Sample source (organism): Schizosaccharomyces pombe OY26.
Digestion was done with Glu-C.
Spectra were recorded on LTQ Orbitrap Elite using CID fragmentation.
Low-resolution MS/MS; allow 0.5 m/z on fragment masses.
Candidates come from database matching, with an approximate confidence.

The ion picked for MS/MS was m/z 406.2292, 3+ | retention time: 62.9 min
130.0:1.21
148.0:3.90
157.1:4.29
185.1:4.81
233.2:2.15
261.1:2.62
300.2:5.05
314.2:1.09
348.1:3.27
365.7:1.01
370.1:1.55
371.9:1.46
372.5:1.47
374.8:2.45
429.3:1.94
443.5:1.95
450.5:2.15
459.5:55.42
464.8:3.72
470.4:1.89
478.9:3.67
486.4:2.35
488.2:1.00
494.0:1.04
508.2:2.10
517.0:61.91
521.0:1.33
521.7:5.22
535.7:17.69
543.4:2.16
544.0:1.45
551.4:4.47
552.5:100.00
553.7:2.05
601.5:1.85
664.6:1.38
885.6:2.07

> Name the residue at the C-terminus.
E, glutamate.

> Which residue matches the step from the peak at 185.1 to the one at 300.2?
Gap 115.1: aspartate (D), residue mass 115.0.

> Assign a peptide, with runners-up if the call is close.
IADMRAKGILE, secure

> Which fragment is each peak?
y1 at 148.0; a2 at 157.1; b2 at 185.1; y2 at 261.1; b3 at 300.2; y8^2 at 459.5; b9^2 at 478.9; y9^2 at 517.0; b10^2 at 535.7; y10-H2O^2 at 543.4; y10^2 at 552.5

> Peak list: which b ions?
b2, b3, b9 and b10.

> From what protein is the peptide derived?
Probable T-complex protein 1 subunit beta (cct2, Q10147), residues 481 to 491.

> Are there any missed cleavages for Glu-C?
None.